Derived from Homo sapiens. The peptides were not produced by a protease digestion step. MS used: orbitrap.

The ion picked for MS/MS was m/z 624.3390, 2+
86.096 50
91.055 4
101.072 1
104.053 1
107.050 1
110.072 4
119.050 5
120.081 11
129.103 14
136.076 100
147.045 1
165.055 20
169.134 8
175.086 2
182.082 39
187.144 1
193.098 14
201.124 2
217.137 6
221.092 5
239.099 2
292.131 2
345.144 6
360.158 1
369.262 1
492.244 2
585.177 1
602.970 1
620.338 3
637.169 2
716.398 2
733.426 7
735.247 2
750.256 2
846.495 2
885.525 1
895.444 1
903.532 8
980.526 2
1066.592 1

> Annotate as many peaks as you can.
182.08,y1 +Y
345.14,y2 +Y
620.34,b5
733.43,b6 +I
846.50,b7 +I
903.53,b8 +G
1066.59,b9 +Y
716.40,b6-NH3
885.53,b8-H2O
193.10,int(GY-CO)
201.12,int(SI)
221.09,int(GY)
292.13,int(YQ)
492.24,int(LYQS)
86.10,imm L/I
101.07,imm Q
136.08,imm Y

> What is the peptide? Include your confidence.
KLYQSIIGYY
Estimated confidence: 99%
Not ruled out: none close

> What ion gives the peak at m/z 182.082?
The ion at m/z 182.082 is y1, corresponding to the last residue (Y), charge 1+.

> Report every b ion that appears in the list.
b5, b6, b7, b8 and b9.

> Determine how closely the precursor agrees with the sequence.
Referenced to the computed m/z of 624.3372, the error is +2.9 ppm.